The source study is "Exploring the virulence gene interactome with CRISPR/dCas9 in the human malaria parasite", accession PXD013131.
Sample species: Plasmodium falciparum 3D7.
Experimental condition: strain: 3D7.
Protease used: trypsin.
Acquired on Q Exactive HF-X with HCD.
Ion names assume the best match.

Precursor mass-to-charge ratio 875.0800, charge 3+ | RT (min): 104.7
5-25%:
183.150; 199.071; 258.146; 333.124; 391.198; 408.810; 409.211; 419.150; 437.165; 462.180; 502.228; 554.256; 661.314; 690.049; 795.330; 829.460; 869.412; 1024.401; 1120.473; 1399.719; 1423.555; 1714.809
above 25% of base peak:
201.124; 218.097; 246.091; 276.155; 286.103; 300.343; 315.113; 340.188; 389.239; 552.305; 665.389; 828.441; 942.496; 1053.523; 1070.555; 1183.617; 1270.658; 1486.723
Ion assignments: y2 +EK (276.155), y3 +L (389.239), y4 +Y (552.305), y5 +L (665.389), y6 +Y (828.441), y7 +N (942.496), y8 +Q (1070.555), y9 +I (1183.617), y10 +S (1270.658), y11 +E (1399.719), y12 +S (1486.723), b2 +NM (246.091), b3 +S (333.124), b7 (795.330), b9 +ND (1024.401), y2-H2O (258.146), y8-NH3 (1053.523), b3-H2O (315.113), b4-H2O (462.180), b10-NH3 (1120.473), b13-NH3 (1423.555), a2 (218.097), precursor-NH3^3 (869.412), int(LS) (201.124), int(NYL) (391.198), int(SFSD) (437.165)
Likeliest peptide: NMSFSDINDLSESIQNYLYLEK
Estimated confidence: very strong, 99%
Alternatives: -
Modified residues: none
Calculated monoisotopic mass: 2622.2159 Da
Matched intensity: 77%
Bond coverage: 15 of 21
Protein match: Rhoptry neck protein 3 (PF3D7_1252100, Q8I4R5)
Order not shown by the fragments: N1-M2, F4-I7, N8-D9, E21-K22